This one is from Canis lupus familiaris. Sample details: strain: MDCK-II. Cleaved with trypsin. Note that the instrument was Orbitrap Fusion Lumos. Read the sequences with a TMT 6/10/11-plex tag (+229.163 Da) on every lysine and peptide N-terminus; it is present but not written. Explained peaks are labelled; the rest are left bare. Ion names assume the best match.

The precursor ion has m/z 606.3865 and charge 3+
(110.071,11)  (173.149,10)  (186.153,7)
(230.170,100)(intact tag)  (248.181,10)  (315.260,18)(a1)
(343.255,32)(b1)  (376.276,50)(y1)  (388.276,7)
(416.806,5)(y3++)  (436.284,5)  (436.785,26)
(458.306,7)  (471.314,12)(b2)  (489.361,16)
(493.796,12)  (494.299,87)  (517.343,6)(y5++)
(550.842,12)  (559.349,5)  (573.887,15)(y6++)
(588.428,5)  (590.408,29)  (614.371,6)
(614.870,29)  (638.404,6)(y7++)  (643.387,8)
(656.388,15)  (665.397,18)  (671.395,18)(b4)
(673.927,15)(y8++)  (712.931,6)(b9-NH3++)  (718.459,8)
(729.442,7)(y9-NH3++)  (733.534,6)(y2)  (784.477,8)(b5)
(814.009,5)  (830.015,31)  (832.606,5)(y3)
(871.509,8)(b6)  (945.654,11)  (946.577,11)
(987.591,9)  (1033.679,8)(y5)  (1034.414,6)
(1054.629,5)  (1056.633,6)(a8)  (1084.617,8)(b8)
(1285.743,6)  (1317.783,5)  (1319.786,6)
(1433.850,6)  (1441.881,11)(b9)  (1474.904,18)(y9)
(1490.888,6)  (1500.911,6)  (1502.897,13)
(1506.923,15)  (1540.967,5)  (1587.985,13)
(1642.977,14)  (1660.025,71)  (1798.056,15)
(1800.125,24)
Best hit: LQAEISNVKK
Assignment confidence: secure
Other possibilities: none
Modified residues: only the fixed ones
Matched intensity: 37%
Cleavages seen: 9 of 9
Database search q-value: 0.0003
Neutral mass: 1816.138 Da